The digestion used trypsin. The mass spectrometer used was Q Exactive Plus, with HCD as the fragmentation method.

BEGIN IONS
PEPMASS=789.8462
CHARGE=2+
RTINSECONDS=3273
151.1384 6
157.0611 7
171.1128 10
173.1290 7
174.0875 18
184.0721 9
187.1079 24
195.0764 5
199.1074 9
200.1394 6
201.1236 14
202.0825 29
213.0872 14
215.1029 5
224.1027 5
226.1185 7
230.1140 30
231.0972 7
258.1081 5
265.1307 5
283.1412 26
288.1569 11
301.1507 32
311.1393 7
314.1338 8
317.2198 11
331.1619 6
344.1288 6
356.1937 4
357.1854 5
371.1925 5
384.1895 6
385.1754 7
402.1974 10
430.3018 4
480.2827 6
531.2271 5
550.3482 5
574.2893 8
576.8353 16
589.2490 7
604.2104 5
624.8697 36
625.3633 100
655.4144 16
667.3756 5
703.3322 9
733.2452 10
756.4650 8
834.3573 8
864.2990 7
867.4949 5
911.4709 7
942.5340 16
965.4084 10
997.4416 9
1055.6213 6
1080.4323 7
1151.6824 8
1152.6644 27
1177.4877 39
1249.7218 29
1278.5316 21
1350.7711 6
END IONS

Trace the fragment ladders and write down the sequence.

The uncharged mass of the precursor at m/z 789.8462 (2+) is 1577.678 Da.

y ions in order from the C-terminus, measured from water plus a proton (19.018):
y1 151.1384: +132.1206 = K(+4.03)
y? 574.2893: +423.1509 = a gap, left open
y? 703.3322: +129.0429 = E
y? 834.3573: +131.0251 = M
y? 965.4084: +131.0511 = M
y? 1080.4323: +115.0239 = D
y? 1177.4877: +97.0554 = P
y? 1278.5316: +101.0439 = T
Step from the final y ion to the whole peptide (MH+): 300.15 = a gap, left open

b ions read from the N-terminal end; the starting point is a proton (1.007):
b2 202.0825: +201.0752 = a gap that may be N + S (this step gives no order)
b3 301.1507: +99.0682 = V
b4 402.1974: +101.0467 = T

Partial sequence: <201.0752>VTPDMME<423.1509>K[Label:2H(4)].

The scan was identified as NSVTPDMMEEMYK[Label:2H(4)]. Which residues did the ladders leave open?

NS accounts for the 201.0752 gap (calc. 201.075).
EMY accounts for the 423.1509 gap (calc. 423.146).
Whole peptide: calculated 1577.671 Da, measured 1577.678.

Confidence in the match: 0.99
Peak labels: 151.1384 y1, 574.2893 y4, 703.3322 y5, 834.3573 y6, 965.4084 y7, 1080.4323 y8, 1177.4877 y9, 589.2490 y9(2+), 1278.5316 y10, 202.0825 b2, 301.1507 b3, 402.1974 b4, 184.0721 b2-18, 283.1412 b3-18, 384.1895 b4-18, 385.1754 b4-17, 174.0875 a2, 288.1569 int(SVT), 314.1338 int(TPD), 344.1288 int(PDM), 604.2104 int(PDMME)